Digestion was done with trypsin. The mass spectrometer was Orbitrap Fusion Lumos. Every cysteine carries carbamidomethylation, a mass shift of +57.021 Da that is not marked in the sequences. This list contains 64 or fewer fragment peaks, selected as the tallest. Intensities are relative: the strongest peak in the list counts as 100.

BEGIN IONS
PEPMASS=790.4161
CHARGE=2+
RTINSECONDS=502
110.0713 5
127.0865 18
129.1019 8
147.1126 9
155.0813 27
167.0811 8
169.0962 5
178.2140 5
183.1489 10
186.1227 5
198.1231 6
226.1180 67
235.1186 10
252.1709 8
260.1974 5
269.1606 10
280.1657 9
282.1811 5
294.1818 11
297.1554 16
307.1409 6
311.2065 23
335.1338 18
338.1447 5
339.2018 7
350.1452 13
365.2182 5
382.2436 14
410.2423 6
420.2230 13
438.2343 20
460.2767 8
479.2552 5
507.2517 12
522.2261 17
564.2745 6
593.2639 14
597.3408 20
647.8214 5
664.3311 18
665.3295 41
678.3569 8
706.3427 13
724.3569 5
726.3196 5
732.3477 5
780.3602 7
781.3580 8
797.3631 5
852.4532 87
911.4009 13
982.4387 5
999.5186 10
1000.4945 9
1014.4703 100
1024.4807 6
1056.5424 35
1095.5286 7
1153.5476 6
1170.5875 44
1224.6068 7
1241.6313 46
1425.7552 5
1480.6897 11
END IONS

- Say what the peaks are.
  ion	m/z
y1 +K	147.1126
y2 +L	260.1974
y4 +EA	460.2767
y5 +H	597.3408
y8 +PSA	852.4532
y9 +F	999.5186
y10 +G	1056.5424
y11 +N	1170.5875
y12 +A	1241.6313
y14 +AL	1425.7552
b2 +GP	155.0813
b3 +A	226.1180
b4 +L	339.2018
b5 +A	410.2423
y1-H2O	129.1019
y11-NH3	1153.5476
y12-NH3	1224.6068
b6-NH3	507.2517
b7-NH3	564.2745
a2	127.0865
a3	198.1231
a4	311.2065
a5	382.2436
int. PA	169.0962
int. PAL	282.1811
int. AHE	338.1447
int. PSAHE	522.2261
int. PSAHEA	593.2639
imm. H	110.0713

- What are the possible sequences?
  * GPALANGFPSAHEALK: 0.99